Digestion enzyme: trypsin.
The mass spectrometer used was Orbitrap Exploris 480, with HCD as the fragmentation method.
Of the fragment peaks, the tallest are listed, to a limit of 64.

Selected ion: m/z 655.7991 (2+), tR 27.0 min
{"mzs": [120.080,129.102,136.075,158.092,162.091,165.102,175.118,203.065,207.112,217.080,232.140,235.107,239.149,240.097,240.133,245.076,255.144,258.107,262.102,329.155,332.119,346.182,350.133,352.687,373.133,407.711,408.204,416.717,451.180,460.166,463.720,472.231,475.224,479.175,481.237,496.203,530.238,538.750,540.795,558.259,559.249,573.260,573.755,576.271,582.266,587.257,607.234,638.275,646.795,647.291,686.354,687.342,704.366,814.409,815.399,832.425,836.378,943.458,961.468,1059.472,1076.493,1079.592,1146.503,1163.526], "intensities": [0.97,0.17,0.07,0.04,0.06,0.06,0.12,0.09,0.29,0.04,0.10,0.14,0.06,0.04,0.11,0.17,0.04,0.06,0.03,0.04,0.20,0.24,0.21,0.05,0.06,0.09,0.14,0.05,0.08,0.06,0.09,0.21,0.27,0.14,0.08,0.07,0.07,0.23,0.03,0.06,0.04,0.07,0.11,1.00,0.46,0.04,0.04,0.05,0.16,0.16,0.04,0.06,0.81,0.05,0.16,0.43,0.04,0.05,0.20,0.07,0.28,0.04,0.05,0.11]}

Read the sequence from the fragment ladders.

The precursor, m/z 655.7991 with charge state 2+, has neutral mass 1309.584 Da.

Reading from the C-terminal end, the y series starts at water plus a proton (19.018):
y1 175.118: +156.100 = R
y2 232.140: +57.022 = G
y3 346.182: +114.042 = N
y4 475.224: +129.042 = E
y5 576.271: +101.047 = T
y6 704.366: +128.095 = K
y7 832.425: +128.059 = Q
y8 961.468: +129.043 = E
y9 1076.493: +115.025 = D
y10 1163.526: +87.033 = S
Taking the last y ion from MH+ leaves 147.06 = F

Reading from the N-terminal end, the b series starts at a proton (1.007):
b2 235.107: +234.100 = tentatively A + Y, or F + S, or H + P, order unknown
b3 350.133: +115.026 = D
b4 479.175: +129.042 = E
b5 607.234: +128.059 = Q
b7 836.378: +229.144 = tentatively K + T, order unknown

The matching sequence is FSDEQKTENGR, which has a calculated mass of 1309.590 Da.

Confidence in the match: confident
Assigned peaks:
ion	m/z
immonium F	120.080
y1-NH3	158.092
y1	175.118
int. SD	203.065
a2	207.112
int. DE-CO	217.080
y2	232.140
b2	235.107
int. EQ-H2O	240.097
int. DE	245.076
int. EQ	258.107
y3-NH3	329.155
b3-H2O	332.119
y3	346.182
b3	350.133
y6++	352.687
int. DEQ	373.133
y7-H2O++	407.711
y7-NH3++	408.204
y7++	416.717
a4	451.180
int. SDEQ	460.166
y8-H2O++	472.231
y4	475.224
b4	479.175
y8++	481.237
y9-NH3++	530.238
y9++	538.750
y5-H2O	558.259
y5-NH3	559.249
y10-H2O++	573.260
y10-NH3++	573.755
y5	576.271
y10++	582.266
b5	607.234
parent-H2O++	646.795
parent-NH3++	647.291
y6-H2O	686.354
y6-NH3	687.342
y6	704.366
y7-H2O	814.409
y7-NH3	815.399
y7	832.425
b7	836.378
y8-H2O	943.458
y8	961.468
y9-NH3	1059.472
y9	1076.493
y10-NH3	1146.503
y10	1163.526